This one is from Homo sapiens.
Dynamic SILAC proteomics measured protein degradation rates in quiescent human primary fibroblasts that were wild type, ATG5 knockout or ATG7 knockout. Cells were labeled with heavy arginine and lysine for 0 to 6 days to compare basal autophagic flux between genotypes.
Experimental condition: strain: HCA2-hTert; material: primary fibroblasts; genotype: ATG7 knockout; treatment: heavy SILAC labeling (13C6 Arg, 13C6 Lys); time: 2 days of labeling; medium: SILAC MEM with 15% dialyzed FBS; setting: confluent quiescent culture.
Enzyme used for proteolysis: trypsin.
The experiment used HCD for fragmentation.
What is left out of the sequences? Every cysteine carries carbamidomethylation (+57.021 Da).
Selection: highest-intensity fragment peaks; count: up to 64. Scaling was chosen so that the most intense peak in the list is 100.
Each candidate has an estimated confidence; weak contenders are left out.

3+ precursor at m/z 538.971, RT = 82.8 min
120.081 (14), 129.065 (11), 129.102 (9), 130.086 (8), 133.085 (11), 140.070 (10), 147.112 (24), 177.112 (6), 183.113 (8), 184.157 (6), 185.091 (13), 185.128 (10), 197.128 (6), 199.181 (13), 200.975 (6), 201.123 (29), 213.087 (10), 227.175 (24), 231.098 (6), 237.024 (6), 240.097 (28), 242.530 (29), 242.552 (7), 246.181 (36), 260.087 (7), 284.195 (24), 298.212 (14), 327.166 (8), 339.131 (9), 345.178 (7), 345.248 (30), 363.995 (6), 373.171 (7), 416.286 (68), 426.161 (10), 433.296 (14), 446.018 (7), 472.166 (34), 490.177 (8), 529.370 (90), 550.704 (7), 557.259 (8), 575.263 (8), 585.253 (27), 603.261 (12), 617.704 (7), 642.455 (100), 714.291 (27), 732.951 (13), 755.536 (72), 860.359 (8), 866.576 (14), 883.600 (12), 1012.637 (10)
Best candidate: ETSGN(deam)LEQLLLAVVK
Reliability: 99%
Modified residues: deamidation on N5
Formula: C71H123N17O25
Theoretical neutral mass: 1613.8876 Da
Bonds covered: 11 of 14
Protein's organism: Homo sapiens
Measured neutral mass: 1613.891 Da
What each peak is:
120.081 14 ?
129.065 11 ?
129.102 9 y1-H2O
130.086 8 y1-NH3
133.085 11 ?
140.070 10 ?
147.112 24 y1
177.112 6 ?
183.113 8 ?
184.157 6 ?
185.091 13 ?
185.128 10 internal-LA
197.128 6 ?
199.181 13 internal-LL-CO
200.975 6 ?
201.123 29 ?
213.087 10 b2-H2O
227.175 24 internal-LL
231.098 6 b2
237.024 6 ?
240.097 28 ?
242.530 29 ?
242.552 7 ?
246.181 36 y2
260.087 7 internal-SGN(deam)
284.195 24 internal-LAV
298.212 14 internal-LLA
327.166 8 ?
339.131 9 ?
345.178 7 ?
345.248 30 y3
363.995 6 ?
373.171 7 internal-SGN(deam)L
416.286 68 y4
426.161 10 ?
433.296 14 ?
446.018 7 ?
472.166 34 b5-H2O
490.177 8 b5
529.370 90 y5
550.704 7 ?
557.259 8 ?
575.263 8 a6
585.253 27 b6-H2O
603.261 12 b6
617.704 7 ?
642.455 100 y6
714.291 27 b7-H2O
732.951 13 ?
755.536 72 y7
860.359 8 b8
866.576 14 y8-NH3
883.600 12 y8
1012.637 10 y9